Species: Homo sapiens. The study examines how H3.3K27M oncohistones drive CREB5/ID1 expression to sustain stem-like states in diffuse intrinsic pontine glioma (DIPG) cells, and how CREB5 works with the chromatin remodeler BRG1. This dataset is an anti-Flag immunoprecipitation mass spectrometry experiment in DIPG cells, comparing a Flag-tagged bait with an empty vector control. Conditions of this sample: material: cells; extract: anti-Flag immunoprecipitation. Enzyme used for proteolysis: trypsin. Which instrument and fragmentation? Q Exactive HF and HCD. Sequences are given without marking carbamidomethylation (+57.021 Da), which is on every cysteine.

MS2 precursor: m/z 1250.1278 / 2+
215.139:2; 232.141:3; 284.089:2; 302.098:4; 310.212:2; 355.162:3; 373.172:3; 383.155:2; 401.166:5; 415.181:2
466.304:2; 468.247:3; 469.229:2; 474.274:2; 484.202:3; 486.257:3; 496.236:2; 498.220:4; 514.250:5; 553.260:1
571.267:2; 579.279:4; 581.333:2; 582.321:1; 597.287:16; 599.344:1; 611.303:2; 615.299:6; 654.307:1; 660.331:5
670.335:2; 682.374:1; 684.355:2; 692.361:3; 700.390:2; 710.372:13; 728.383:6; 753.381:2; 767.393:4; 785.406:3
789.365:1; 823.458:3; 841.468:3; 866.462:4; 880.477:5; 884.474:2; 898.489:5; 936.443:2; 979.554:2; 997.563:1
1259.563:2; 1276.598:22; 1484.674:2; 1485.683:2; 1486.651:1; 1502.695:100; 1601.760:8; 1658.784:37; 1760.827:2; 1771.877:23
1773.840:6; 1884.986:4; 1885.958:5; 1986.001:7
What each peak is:
m/z 232.141: y2+
m/z 660.331: y6+
m/z 936.443: y8+
m/z 1276.598: y11+
m/z 1502.695: y13+
m/z 1601.760: y14+
m/z 1658.784: y15+
m/z 1771.877: y16+
m/z 1986.001: y18+
m/z 302.098: b3+
m/z 401.166: b4+
m/z 514.250: b5+
m/z 615.299: b6+
m/z 728.383: b7+
m/z 841.468: b8+
m/z 898.489: b9+
m/z 997.563: b10+
m/z 1259.563: y11-NH3+
m/z 1484.674: y13-H2O+
m/z 284.089: b3-H2O+
m/z 383.155: b4-H2O+
m/z 496.236: b5-H2O+
m/z 597.287: b6-H2O+
m/z 710.372: b7-H2O+
m/z 823.458: b8-H2O+
m/z 880.477: b9-H2O+
m/z 979.554: b10-H2O+
m/z 373.172: a4+
m/z 486.257: a5+
m/z 700.390: a7+
m/z 215.139: internal IT
m/z 1485.683: y13-H2O+ iso1
Sequences that fit:
- EGDVITIIGVPEPGWFEGELEGR: 99%
Mods: none | Calculated mass: 2498.2329 Da | Precursor mass error: +3.3 ppm | Matched intensity: 79% | From protein: Dynamin-binding protein (DNMBP, Q6XZF7)